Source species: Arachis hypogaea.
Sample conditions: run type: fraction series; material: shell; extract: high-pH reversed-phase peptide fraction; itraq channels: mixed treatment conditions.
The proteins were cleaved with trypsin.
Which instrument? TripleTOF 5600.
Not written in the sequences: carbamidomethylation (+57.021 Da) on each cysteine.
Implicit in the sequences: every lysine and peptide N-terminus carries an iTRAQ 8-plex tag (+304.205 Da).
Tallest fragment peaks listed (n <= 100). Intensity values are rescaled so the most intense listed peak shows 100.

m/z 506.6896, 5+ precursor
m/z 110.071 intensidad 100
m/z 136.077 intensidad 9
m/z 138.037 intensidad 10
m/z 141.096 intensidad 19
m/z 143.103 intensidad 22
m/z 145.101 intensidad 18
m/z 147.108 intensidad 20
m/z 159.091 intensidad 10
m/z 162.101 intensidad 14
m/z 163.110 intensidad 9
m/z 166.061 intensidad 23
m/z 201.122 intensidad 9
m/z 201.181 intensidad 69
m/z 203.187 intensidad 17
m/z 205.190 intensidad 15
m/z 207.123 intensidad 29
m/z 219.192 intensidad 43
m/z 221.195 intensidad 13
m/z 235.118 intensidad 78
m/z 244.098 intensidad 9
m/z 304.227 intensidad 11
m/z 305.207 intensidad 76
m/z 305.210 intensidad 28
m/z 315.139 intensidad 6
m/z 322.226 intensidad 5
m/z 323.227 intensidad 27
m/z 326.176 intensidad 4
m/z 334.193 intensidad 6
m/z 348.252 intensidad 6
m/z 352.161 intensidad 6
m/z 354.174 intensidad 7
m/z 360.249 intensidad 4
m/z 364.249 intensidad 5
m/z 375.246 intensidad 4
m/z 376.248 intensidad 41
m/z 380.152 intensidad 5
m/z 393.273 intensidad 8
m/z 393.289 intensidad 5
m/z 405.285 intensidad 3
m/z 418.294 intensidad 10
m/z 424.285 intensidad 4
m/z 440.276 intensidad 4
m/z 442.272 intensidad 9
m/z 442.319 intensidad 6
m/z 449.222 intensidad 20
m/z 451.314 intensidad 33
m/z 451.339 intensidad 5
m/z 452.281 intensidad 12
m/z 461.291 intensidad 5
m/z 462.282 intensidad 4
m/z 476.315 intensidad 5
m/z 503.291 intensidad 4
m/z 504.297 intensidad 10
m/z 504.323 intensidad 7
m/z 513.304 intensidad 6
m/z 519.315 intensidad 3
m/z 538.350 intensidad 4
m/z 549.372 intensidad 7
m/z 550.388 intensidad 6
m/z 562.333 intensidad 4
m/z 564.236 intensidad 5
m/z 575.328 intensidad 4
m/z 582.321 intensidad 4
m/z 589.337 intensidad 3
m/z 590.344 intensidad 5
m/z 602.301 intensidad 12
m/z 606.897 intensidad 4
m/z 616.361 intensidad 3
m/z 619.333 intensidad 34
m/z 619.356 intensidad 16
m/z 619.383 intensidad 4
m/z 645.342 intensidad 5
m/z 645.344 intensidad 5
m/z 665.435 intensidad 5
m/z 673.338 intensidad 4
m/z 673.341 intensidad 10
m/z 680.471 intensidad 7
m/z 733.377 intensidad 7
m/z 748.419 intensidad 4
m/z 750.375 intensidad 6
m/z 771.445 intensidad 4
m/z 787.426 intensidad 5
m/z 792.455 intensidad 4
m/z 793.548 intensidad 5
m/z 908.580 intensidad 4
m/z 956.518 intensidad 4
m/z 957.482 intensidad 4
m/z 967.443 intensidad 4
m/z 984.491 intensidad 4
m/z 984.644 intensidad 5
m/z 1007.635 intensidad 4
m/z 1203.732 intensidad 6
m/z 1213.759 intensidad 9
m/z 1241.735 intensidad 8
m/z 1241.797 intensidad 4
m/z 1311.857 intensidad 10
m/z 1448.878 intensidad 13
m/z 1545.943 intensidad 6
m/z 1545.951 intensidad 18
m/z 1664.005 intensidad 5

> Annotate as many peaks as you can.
{"imm H": 110.071, "b(1)+": 376.248, "b(3)+": 619.333, "y(1)+": 451.314, "intact tag": 305.210, "y(8)+": 1545.951, "y(7)+": 1448.878, "b(3)-NH3+": 602.301, "y(6)+": 1311.857, "y(4)++": 549.372, "a(1)+": 348.252, "b(4)+": 750.375, "internal-HVD": 352.161, "y(2)++": 442.319, "a(2)+": 476.315, "y(5)++": 606.897, "b(6)+": 984.491, "b(6)-NH3+": 967.443, "precursor-NH3^5": 503.291}

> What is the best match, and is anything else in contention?
AQDMPHPHVDLTKK (near certain)

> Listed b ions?
b1, b3, b4 and b6.